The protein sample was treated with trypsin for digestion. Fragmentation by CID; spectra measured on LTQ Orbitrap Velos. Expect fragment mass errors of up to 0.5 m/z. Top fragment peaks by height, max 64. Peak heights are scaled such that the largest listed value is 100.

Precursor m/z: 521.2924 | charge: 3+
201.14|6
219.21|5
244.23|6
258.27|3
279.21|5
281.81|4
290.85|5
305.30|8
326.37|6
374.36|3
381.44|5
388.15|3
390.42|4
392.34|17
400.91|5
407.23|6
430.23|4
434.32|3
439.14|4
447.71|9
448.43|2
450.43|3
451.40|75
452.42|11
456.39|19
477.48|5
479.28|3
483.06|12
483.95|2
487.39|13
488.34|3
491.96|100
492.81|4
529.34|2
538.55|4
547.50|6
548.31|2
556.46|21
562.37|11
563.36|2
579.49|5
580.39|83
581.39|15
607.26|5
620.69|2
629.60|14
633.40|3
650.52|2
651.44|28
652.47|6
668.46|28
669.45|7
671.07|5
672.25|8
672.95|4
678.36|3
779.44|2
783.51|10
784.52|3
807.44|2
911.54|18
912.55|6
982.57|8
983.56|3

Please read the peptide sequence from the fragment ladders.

A precursor at m/z 521.2924 with charge 3+ means a neutral mass of 1560.855 Da.

y series (read from the C-terminus; start 19.018, water plus a proton):
y1 451.40: +432.38 = K(+304.21)
y2 580.39: +128.99 = E
y3 651.44: +71.05 = A
y4 779.44: +128.00 = Q
From the last y ion to the whole peptide (MH+): 782.42 = a gap (residues unknown)

b ladder as read from the N-terminus, with a proton (1.007) as the base:
b1 392.34: +391.33 = S with the terminal +304.21
b3 668.46: +276.12 = possibly E + F, or E + M(+15.99), or L/I + Y (order not shown)
b4 783.51: +115.05 = D
b5 911.54: +128.03 = Q
b6 982.57: +71.03 = A
Taking water and the last b ion from MH+ leaves 561.28 = possibly E + K(+304.21) (order not shown)

Combined: [iTRAQ8plex]-S[276.12]DQAEK[iTRAQ8plex]. These steps give only the mass of each gap.

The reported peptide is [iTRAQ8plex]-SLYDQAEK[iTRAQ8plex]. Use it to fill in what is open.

276.12 = LY (calculated 276.147)
Calculated mass 1560.861 Da; observed 1560.855 Da.

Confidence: 0.99
Assigned peaks: 451.40 -> y1, 580.39 -> y2, 651.44 -> y3, 779.44 -> y4, 390.42 -> y4 2+, 529.34 -> y6 2+, 392.34 -> b1, 668.46 -> b3, 783.51 -> b4, 911.54 -> b5, 456.39 -> b5 2+, 982.57 -> b6, 491.96 -> b6 2+, 556.46 -> b7 2+, 434.32 -> y1-NH3, 562.37 -> y2-H2O, 633.40 -> y3-H2O, 487.39 -> b2-H2O, 483.06 -> b6-H2O 2+, 477.48 -> a2, 452.42 -> y1 13C, 488.34 -> b2-H2O 13C, 581.39 -> y2 13C, 652.47 -> y3 13C, 669.45 -> b3 13C, 784.52 -> b4 13C, 912.55 -> b5 13C, 983.56 -> b6 13C